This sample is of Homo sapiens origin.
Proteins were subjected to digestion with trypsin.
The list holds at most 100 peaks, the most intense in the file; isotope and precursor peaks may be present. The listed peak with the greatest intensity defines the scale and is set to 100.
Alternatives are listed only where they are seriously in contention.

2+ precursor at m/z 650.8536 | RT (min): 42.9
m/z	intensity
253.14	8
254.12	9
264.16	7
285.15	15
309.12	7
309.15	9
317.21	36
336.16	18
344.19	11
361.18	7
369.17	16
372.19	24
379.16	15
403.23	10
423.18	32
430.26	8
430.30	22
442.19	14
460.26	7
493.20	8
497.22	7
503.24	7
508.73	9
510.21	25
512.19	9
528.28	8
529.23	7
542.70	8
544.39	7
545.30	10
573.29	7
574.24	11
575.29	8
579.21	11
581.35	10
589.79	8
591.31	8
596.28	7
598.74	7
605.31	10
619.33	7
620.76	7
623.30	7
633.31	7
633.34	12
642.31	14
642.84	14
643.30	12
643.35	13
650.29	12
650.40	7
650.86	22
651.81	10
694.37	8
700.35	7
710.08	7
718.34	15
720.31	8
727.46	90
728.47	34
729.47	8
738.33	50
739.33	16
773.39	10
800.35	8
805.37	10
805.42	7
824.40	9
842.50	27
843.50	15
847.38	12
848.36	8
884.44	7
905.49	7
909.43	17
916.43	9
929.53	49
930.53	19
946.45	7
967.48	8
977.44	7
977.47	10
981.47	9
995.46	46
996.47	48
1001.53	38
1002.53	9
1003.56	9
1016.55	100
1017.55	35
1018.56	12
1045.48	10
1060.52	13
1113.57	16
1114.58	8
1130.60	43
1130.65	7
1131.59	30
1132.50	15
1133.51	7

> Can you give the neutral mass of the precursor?
1299.693 Da, found by subtracting 1.00728 from the m/z and multiplying the difference by 2.

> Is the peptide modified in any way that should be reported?
Yes, specifically carbamidomethylation on the N-terminus.

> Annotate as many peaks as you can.
y(3) +GLK = 317.21, y(4) +I = 430.30, y(7) +PSL = 727.46, y(8) +D = 842.50, y(9) +S = 929.53, y(10) +S = 1016.55, y(11) +N = 1130.60, b(2) +(cam)-LN = 285.15, b(3) +S = 372.19, b(5) +SD = 574.24, y(11)-NH3 = 1113.57, b(4)-NH3 = 442.19, b(9)-NH3 = 967.48, a(3) = 344.19, precursor++ = 650.86, y(7) 13C = 728.47, y(7) 13C2 = 729.47, y(8) 13C = 843.50, y(9) 13C = 930.53, y(10) 13C = 1017.55, y(10) 13C2 = 1018.56, y(11)-NH3 13C = 1114.58, y(11) 13C = 1131.59

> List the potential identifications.
(cam)-LNSSDPSLIGLK (fairly confident, 85%); alternatively something unlisted (doubtful, 15%)

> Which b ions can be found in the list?
b2, b3 and b5.